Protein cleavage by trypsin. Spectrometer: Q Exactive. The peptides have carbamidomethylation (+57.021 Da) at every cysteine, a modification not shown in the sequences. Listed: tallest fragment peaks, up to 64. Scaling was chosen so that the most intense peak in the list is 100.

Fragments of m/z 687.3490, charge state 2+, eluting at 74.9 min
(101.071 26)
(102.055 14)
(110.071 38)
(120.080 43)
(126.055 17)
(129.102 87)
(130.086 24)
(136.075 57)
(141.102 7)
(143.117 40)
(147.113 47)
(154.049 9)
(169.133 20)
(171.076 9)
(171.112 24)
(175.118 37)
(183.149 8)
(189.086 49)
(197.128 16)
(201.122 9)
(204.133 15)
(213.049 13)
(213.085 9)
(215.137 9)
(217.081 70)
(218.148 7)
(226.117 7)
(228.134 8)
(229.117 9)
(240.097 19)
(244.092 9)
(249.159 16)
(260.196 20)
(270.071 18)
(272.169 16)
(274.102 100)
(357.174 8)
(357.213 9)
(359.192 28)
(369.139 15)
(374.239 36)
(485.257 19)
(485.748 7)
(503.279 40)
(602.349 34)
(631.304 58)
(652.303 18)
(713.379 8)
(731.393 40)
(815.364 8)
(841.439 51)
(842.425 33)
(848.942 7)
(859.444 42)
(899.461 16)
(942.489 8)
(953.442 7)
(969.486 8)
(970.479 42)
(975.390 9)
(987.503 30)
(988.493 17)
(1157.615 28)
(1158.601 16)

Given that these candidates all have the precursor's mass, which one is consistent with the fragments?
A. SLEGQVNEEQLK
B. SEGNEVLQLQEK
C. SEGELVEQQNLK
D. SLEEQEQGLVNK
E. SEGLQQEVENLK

Candidate E.

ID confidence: very high, 99%
Assignments: 147.113 y1, 260.196 y2, 374.239 y3, 503.279 y4, 602.349 y5, 731.393 y6, 859.444 y7, 987.503 y8, 1157.615 y10, 217.081 b2, 274.102 b3, 129.102 y1-18, 130.086 y1-17, 357.213 y3-17, 713.379 y6-18, 841.439 y7-18, 842.425 y7-17, 970.479 y8-17, 485.257 y8-18(2+), 485.748 y8-17(2+), 189.086 a2, 143.117 internal-GL-28, 171.112 internal-GL, 201.122 internal-EV-28, 228.134 internal-NL, 229.117 internal-EV, 244.092 internal-EN, 357.174 internal-QEV, 101.071 imm(Q), 102.055 imm(E)